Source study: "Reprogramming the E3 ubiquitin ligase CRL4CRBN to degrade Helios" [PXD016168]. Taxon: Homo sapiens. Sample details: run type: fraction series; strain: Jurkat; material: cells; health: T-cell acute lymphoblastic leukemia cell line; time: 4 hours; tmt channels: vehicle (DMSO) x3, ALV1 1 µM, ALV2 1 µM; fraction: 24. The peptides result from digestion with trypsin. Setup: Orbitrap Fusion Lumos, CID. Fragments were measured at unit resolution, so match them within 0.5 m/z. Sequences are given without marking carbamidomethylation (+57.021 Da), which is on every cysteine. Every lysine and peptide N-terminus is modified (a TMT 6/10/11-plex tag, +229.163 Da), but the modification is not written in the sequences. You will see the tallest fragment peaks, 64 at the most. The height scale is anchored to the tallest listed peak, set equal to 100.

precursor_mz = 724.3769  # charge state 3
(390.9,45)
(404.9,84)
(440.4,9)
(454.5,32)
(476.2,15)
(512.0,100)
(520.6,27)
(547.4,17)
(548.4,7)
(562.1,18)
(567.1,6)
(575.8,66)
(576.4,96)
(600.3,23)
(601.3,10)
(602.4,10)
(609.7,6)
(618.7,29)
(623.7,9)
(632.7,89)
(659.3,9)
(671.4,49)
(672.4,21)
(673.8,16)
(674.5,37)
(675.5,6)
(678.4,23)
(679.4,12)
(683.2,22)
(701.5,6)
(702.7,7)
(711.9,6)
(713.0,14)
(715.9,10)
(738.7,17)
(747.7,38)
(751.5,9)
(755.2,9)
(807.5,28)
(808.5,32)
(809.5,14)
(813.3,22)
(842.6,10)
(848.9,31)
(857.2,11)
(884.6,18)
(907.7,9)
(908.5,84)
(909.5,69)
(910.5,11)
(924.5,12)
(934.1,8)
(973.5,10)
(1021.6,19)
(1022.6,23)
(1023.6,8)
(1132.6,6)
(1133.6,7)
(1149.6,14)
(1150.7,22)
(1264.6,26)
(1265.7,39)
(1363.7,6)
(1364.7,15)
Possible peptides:
1. ELQAHVDQITEMAAVMR 99%
Elemental formula: C89[13C]4H156N25[15N]O29S2
Calculated monoisotopic mass: 2170.1077 Da
Bonds covered: 11 of 16
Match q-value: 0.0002
Observed mass: 2170.109 Da
Stretches of unproven order: E1-Q3, A14-R17
What each peak is:
m/z 404.9: b5++
m/z 454.5: b6++ or y8++
m/z 476.2: y4+
m/z 512.0: b7++
m/z 547.4: y5+
m/z 548.4: y5+ iso1
m/z 600.3: b3+
m/z 601.3: b3+ iso1
m/z 632.7: b9++ or y11++
m/z 671.4: b4+
m/z 672.4: b4+ iso1
m/z 678.4: y6+
m/z 679.4: y6+ iso1
m/z 683.2: b10++
m/z 747.7: b11++
m/z 807.5: y7+
m/z 808.5: b5+
m/z 809.5: b5+ iso1
m/z 813.3: b12++
m/z 848.9: b13++
m/z 908.5: y8+
m/z 1021.6: y9+
m/z 1022.6: b7+
m/z 1023.6: b7+ iso1
m/z 1133.6: b8-NH3+
m/z 1149.6: y10+
m/z 1150.7: b8+
m/z 1264.6: y11+
m/z 1363.7: y12+
m/z 1364.7: b10+